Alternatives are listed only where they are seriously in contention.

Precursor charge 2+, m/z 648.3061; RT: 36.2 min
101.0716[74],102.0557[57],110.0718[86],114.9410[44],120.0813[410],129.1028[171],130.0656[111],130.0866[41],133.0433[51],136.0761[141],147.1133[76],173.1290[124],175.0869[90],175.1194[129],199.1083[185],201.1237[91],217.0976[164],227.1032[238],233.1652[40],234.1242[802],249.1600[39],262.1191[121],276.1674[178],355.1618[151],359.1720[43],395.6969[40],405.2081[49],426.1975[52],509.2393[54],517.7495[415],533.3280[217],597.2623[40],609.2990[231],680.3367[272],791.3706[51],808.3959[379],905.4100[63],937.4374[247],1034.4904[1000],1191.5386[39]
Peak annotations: y1 = 175.1194; y2 = 276.1674; y3 = 405.2081; y5 = 609.2990; y6 = 680.3367; y7 = 808.3959; y8 = 937.4374; y9 = 1034.4904; y9²⁺ = 517.7495; b2 = 262.1191; b3 = 359.1720; y7-NH3 = 791.3706; y7-H2O²⁺ = 395.6969; y9-NH3²⁺ = 509.2393; a2 = 234.1242; internal PE-CO = 199.1083; internal PE = 227.1032; internal PEQ = 355.1618; internal PEQA = 426.1975; imm(Q) = 101.0716; imm(E) = 102.0557; imm(F) = 120.0813
ID: NFPEQAGFETR 99%
PTMs: none
Chemical formula: C57H82N16O19
Calculated mass: 1294.5942 Da
Mass error: +2.6 ppm
Source protein: Glutamic acid-rich protein-like (LOC116293607, A0A6P8HPD5)
Residues: 267-277
Measured neutral mass: 1294.598 Da
Stretches of unproven order: N1-F2, G7-F8

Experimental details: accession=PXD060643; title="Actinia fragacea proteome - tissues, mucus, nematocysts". The sample material stems from Actinia fragacea. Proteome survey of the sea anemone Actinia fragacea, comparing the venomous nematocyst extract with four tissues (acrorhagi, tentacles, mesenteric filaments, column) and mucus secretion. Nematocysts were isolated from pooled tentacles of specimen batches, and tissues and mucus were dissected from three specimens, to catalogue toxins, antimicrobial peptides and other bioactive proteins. The proteins underwent trypsin digestion. Fragment spectra were generated by HCD and measured on Q Exactive HF.